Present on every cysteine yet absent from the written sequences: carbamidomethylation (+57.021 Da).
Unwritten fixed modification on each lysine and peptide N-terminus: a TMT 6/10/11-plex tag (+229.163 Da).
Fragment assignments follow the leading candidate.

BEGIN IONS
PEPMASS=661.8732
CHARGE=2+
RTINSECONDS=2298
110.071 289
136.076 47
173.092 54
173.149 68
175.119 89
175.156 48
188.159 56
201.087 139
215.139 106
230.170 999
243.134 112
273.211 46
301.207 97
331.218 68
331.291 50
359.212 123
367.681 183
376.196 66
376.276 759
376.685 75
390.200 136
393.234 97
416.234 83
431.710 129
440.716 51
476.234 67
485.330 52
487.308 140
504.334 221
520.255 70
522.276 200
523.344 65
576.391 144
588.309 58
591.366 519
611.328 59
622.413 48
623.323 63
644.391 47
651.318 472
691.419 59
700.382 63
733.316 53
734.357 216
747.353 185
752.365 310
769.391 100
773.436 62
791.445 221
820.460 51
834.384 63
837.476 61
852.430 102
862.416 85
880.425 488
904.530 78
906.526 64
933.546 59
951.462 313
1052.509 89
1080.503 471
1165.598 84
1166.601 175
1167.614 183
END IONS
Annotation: 376.276 (y1) | 576.391 (y3) | 691.419 (y4) | 820.460 (y5) | 933.546 (y6) | 390.200 (b1) | 747.353 (b4) | 834.384 (b5) | 230.170 (cleaved tag)
Assignment: CIEDSIK
Confidence: fairly confident, 90%
Modified residues: only the fixed ones
Chemical formula: C51[13C]8H101N11[15N]2O18S
Backbone bonds with an ion: 6 of 6
Protein's organism: Mus musculus
Precursor neutral mass: 1321.732 Da
Order not fixed by the main ion series: none

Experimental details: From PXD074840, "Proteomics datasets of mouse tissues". Sample source (organism): Mus musculus. Sample conditions: strain: C57BL/6N; sex: male and female mixed in TMT set. Protein digestion was performed with trypsin. How were the spectra acquired? On Orbitrap Exploris 240, using HCD.